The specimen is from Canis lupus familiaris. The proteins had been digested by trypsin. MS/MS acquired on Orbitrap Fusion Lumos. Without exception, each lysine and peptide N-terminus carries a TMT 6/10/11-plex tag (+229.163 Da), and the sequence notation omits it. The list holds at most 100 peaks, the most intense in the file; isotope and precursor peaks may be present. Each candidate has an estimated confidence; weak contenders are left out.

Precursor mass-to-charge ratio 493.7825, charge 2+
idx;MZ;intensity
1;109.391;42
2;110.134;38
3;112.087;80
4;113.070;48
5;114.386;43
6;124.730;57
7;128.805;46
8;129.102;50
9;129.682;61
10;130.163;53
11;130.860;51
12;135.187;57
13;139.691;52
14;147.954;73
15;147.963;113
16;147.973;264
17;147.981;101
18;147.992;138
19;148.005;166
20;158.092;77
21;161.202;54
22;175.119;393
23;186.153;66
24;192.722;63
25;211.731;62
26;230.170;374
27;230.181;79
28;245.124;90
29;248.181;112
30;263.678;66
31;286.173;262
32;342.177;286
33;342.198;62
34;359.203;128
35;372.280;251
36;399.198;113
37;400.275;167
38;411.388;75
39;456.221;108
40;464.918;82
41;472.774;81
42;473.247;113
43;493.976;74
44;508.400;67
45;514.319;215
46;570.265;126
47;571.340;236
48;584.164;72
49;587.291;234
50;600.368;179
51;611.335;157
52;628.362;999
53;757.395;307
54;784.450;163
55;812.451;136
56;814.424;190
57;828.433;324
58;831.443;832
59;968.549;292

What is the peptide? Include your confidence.
1) GINGGPSR (good, 90%)

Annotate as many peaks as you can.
[(175.12, "y_1"), (359.20, "y_3"), (473.25, "y_5"), (587.29, "y_6"), (400.28, "b_2"), (514.32, "b_3"), (571.34, "b_4"), (628.36, "b_5"), (812.45, "b_7"), (158.09, "y_1-17"), (245.12, "y_2-17"), (342.18, "y_3-17"), (399.20, "y_4-17"), (456.22, "y_5-17"), (570.27, "y_6-17"), (611.34, "b_5-17"), (372.28, "a_2"), (600.37, "a_5"), (784.45, "a_7"), (112.09, "imm(R-17)"), (230.17, "cleaved tag")]

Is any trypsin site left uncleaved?
No missed cleavages.

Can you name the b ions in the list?
b2, b3, b4, b5 and b7.

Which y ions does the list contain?
y1, y3, y5 and y6.